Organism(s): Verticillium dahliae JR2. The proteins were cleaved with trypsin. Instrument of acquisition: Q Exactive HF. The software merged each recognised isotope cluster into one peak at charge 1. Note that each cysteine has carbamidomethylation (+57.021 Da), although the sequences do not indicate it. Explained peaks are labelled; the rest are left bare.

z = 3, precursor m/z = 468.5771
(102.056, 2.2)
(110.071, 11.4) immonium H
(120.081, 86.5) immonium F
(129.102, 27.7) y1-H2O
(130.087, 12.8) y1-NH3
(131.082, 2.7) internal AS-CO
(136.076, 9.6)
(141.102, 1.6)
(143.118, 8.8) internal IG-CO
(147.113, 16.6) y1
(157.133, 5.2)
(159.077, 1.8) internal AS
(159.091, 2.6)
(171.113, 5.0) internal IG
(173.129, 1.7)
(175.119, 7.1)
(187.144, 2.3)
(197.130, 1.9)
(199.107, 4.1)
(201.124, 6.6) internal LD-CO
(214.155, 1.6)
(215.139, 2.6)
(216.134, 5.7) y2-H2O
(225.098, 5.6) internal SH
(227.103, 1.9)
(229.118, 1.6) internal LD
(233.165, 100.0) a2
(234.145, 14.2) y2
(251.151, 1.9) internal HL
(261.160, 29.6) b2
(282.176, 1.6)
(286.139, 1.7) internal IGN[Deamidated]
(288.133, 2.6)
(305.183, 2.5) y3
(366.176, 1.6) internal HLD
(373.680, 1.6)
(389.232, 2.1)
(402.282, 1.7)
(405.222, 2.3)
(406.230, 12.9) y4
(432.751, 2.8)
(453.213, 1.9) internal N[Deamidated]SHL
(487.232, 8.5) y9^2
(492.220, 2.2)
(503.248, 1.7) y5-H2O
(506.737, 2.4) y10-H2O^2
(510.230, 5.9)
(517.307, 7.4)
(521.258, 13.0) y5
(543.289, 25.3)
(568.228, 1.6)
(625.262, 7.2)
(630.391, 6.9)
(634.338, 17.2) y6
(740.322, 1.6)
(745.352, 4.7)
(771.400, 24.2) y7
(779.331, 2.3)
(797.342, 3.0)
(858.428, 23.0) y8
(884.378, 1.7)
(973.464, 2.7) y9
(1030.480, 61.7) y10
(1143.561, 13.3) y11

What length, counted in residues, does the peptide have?
Peptide length = 13 residues.

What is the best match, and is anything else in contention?
IFIGN[Deamidated]SHLDTASK
How sure: 99%
Not ruled out: none in contention

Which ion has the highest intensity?
What appears at m/z 233.165 is a2, namely the first 2 residues (IF), charge 1+, minus CO.

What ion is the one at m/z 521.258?
m/z 521.258 represents y5, namely the last 5 residues (DTASK), charge 1+.

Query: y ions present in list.
y1, y2, y3, y4, y5, y6, y7, y8, y9, y10 and y11.

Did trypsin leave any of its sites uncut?
Zero missed sites.